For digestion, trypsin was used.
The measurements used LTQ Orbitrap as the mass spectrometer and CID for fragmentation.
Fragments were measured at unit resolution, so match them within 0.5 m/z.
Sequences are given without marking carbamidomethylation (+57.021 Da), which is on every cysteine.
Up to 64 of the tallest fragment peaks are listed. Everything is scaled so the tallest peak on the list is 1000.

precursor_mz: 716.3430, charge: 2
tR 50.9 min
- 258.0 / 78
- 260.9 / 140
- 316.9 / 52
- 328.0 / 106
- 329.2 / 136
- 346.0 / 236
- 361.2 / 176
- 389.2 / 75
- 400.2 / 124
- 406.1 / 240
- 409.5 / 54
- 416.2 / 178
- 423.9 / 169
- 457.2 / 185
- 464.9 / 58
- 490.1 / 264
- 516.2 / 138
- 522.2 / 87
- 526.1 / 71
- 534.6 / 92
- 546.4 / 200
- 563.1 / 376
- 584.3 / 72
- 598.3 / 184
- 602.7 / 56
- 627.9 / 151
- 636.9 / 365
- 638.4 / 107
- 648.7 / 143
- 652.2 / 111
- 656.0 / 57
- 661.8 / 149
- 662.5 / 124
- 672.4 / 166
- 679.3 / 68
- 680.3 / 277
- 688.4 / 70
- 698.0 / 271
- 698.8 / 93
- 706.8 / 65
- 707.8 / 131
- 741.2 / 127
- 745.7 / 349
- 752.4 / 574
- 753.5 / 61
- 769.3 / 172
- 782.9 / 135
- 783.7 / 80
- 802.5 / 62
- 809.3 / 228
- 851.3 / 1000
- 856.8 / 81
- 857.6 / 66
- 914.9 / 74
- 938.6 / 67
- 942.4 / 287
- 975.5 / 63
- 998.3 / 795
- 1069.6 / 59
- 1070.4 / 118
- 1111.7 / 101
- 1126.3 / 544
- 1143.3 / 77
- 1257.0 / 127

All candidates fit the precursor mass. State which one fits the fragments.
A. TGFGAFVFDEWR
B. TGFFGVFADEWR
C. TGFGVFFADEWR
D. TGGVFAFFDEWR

Candidate A: TGFGAFVFDEWR.

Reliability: confident
Annotated peaks: 361.2 -> y2 +WR; 490.1 -> y3 +E; 752.4 -> y5 +FD; 851.3 -> y6 +V; 998.3 -> y7 +F; 1069.6 -> y8 +A; 1126.3 -> y9 +G; 680.3 -> b7; 942.4 -> b9 +FD; 416.2 -> b5-18; 809.3 -> b8-18; 406.1 -> a5; 753.5 -> y5 isotope